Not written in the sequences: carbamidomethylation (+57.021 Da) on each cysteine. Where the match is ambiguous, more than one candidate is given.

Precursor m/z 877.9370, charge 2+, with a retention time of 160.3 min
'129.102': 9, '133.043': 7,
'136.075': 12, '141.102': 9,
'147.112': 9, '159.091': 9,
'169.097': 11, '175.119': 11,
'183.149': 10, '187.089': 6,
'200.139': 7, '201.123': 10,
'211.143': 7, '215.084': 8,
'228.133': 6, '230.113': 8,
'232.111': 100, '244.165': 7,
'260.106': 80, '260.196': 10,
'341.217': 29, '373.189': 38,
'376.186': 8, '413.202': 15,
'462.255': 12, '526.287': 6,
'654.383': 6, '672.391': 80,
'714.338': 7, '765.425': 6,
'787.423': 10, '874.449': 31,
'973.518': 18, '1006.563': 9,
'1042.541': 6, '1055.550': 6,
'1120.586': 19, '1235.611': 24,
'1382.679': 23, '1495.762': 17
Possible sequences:
1. CVLFDFVSDPLSDLK, confident, 99%
Mods: only the fixed ones | Chemical formula: C80H123N17O25S | Mass error: -0.1 ppm | Matched intensity: 78% | Backbone bonds with an ion: 11 of 14 | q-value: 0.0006 | Precursor neutral mass: 1753.859 Da
Peak assignments:
'129.102': 9 y1-H2O, '133.043': 7 a1,
'136.075': 12 ?, '141.102': 9 ?,
'147.112': 9 y1, '159.091': 9 ?,
'169.097': 11 ?, '175.119': 11 ?,
'183.149': 10 internal PL-CO, '187.089': 6 ?,
'200.139': 7 ?, '201.123': 10 internal LS,
'211.143': 7 internal PL, '215.084': 8 ?,
'228.133': 6 ?, '230.113': 8 ?,
'232.111': 100 a2, '244.165': 7 ?,
'260.106': 80 b2, '260.196': 10 y2,
'341.217': 29 ?, '373.189': 38 b3,
'376.186': 8 internal LFD, '413.202': 15 internal SDPL,
'462.255': 12 y4, '526.287': 6 internal PLSDL,
'654.383': 6 y6-H2O, '672.391': 80 y6,
'714.338': 7 ?, '765.425': 6 ?,
'787.423': 10 y7, '874.449': 31 y8,
'973.518': 18 y9, '1006.563': 9 ?,
'1042.541': 6 ?, '1055.550': 6 ?,
'1120.586': 19 y10, '1235.611': 24 y11,
'1382.679': 23 y12, '1495.762': 17 y13

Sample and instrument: The specimen is from Mus musculus. Sample details: genotype: wild type. enzyme=trypsin. Which instrument and fragmentation? Q Exactive Plus and HCD.